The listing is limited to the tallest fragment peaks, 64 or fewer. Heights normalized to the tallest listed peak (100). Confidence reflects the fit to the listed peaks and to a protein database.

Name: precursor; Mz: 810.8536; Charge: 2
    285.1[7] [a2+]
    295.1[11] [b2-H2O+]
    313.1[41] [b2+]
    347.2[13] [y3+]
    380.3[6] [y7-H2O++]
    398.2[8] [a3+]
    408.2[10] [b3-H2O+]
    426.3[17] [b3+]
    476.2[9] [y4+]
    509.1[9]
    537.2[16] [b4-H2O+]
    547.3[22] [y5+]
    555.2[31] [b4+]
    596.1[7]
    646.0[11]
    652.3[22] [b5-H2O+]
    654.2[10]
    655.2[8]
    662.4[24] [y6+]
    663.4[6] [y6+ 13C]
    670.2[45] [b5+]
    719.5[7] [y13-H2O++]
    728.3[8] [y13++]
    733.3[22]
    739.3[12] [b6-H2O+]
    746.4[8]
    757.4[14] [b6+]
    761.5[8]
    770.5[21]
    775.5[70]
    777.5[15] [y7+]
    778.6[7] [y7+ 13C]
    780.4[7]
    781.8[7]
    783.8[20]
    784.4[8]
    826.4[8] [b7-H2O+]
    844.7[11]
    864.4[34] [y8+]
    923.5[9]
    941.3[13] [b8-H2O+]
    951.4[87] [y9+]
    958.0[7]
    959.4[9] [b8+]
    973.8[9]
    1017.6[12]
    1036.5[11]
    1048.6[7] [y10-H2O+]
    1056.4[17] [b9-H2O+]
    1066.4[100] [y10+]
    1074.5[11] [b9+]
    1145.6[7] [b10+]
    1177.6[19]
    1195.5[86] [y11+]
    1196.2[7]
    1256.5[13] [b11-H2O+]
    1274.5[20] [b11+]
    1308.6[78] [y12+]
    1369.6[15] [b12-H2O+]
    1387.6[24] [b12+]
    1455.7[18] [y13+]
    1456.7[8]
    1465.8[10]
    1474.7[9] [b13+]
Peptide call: [Formyl]-HFLEDSSDDAELSK
Match probability: 70%

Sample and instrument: Organisms in this study: Mus musculus and Rattus norvegicus. Multi-epitope affinity purifications with many antibodies against synaptic proteins, using solubilized mouse brain membranes, were analysed by label-free MS to map trans-synaptic protein networks; IgG and target-knockout APs serve as negative controls. Knockdown of the tetraspanin T178B in cultured neurons tested its role in the Neurexin-T178-PTPR core module. Experimental condition: material: brain membrane fraction; treatment: affinity purification with anti-TAFA2; method: Orbitrap Elite, CID top10. The enzyme used for digestion was trypsin. Note that fragmentation was by CID. Low-resolution MS/MS; allow 0.5 m/z on fragment masses.